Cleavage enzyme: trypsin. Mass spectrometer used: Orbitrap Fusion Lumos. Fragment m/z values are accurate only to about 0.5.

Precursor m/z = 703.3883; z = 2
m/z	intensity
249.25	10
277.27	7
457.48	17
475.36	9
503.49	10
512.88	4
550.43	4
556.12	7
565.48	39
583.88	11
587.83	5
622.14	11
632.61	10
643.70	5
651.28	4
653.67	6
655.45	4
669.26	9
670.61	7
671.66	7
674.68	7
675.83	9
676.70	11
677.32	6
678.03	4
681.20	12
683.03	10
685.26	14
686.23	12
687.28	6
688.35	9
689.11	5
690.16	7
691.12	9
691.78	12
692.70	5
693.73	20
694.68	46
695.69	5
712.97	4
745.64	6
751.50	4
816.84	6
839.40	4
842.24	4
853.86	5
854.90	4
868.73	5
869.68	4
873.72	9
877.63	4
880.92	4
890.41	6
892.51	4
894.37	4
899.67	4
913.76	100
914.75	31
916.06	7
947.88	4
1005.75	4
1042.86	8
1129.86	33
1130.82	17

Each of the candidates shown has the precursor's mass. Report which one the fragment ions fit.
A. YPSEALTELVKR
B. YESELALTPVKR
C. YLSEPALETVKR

YLSEPALETVKR, option C.

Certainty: 0.99
Peak assignments: 503.49 y4+, 632.61 y5+ +E, 745.64 y6+ +L, 816.84 y7+ +A, 913.76 y8+ +P, 457.48 y8++, 1042.86 y9+ +E, 1129.86 y10+ +S, 565.48 y10++, 622.14 y11++ +L, 277.27 b2+ +YL, 475.36 b4-H2O+, 249.25 a2+, 694.68 p-H2O++, 914.75 y8+ M+1, 1130.82 y10+ M+1